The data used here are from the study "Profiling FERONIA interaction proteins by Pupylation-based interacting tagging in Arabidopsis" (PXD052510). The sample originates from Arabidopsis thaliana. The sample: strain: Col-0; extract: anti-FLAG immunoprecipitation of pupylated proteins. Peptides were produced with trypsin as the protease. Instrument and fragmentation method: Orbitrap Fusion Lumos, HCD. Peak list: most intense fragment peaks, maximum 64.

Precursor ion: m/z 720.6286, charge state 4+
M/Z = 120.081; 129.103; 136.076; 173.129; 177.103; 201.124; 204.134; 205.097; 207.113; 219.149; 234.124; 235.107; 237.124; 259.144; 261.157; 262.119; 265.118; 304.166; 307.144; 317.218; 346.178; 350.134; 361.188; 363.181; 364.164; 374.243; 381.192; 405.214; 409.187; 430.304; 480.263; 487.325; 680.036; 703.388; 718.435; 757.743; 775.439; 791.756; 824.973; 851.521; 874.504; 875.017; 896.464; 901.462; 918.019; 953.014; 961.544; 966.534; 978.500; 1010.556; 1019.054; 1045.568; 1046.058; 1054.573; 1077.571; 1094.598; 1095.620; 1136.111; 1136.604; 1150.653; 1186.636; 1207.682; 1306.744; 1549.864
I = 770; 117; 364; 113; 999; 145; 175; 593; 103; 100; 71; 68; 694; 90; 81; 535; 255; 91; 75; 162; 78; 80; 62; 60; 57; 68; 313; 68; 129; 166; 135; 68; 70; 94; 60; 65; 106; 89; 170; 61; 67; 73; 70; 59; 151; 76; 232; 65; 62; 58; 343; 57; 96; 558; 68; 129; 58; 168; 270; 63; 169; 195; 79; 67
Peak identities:
- 204.134: y2
- 317.218: y3
- 430.304: y4
- 851.521: y7
- 966.534: y8
- 1094.598: y9
- 1207.682: y10
- 1306.744: y11
- 1549.864: y13
- 775.439: y13++
- 824.973: y14++
- 874.504: y15++
- 918.019: y16++
- 961.544: y17++
- 1019.054: y18++
- 1054.573: y19++
- 703.388: y19+++
- 1136.111: y20++
- 757.743: y20+++
- 1186.636: y21++
- 205.097: b2
- 262.119: b3
- 409.187: b4
- 129.103: y1-H2O
- 1077.571: y9-NH3
- 953.014: y17-NH3++
- 1045.568: y19-H2O++
- 1046.058: y19-NH3++
- 177.103: a2
- 234.124: a3
- 381.192: a4
- 173.129: int(VT-CO)
- 201.124: int(VT)
- 207.113: int(YA-CO)
- 235.107: int(YA)
- 237.124: int(TY-CO)
- 265.118: int(TY)
- 304.166: int(GFV)
- 350.134: int(YAD)
- 405.214: int(GFVT)
- 120.081: immonium F
- 136.076: immonium Y
- 1136.604: y20++ isotope
Top candidate: GFGFVTYADSSVVDKVIQDNH[Carbamidomethyl]IIIGK
Confidence in the match: about even
Not ruled out: GFGFVTYADSSVVDKVIQD[Carbamidomethyl]NHIIIGK (less likely)
The site of the modification is ambiguous.